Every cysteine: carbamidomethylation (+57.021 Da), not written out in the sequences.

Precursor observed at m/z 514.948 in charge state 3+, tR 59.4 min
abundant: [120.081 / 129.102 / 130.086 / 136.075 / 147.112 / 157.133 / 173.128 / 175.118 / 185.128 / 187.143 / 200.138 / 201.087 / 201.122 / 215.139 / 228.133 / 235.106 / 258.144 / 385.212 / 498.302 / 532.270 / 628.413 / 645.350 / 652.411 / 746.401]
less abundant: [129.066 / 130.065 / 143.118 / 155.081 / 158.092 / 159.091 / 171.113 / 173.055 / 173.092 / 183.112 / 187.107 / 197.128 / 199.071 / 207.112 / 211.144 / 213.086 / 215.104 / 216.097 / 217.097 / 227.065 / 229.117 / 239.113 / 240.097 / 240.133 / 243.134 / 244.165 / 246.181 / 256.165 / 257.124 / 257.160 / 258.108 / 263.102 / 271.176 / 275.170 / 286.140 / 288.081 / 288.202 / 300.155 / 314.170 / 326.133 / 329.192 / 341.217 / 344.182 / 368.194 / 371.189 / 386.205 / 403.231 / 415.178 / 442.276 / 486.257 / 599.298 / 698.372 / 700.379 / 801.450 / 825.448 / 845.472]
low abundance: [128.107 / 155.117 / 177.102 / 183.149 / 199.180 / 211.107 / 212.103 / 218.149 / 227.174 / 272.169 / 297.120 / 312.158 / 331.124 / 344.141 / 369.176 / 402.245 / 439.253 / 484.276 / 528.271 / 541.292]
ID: ALAEVDVVTLEQQK
Match confidence: confident
Mods: none; Chemical formula: C67H115N17O24; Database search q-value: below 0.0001; Precursor neutral mass: 1541.822 Da; Residues whose order the peaks leave open: A1-L2
Peak labels:
y1 +K	147.112
y2 +Q	275.170
y3 +Q	403.231
y4 +E	532.270
y5 +L	645.350
y6 +T	746.401
y7 +V	845.472
b2 +AL	185.128
b3 +A	256.165
b4 +E	385.212
b5 +V	484.276
b6 +D	599.298
b7 +V	698.372
y1-18	129.102
y1-17	130.086
y2-18	257.160
y2-17	258.144
y3-17	386.205
a2	157.133
AEV internal	300.155
LAE internal	314.170
EVD-18 internal	326.133
EVD internal	344.141
TLE internal	344.182
LEQ internal	371.189
AEVD internal	415.178

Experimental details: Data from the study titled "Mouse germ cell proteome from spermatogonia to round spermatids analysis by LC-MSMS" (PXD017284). The sample was prepared from Mus musculus. Sample conditions: material: male germ cells; fraction: fraction 1. Cleaved with trypsin. Instrument used: Q Exactive HF. Fragmentation used: HCD.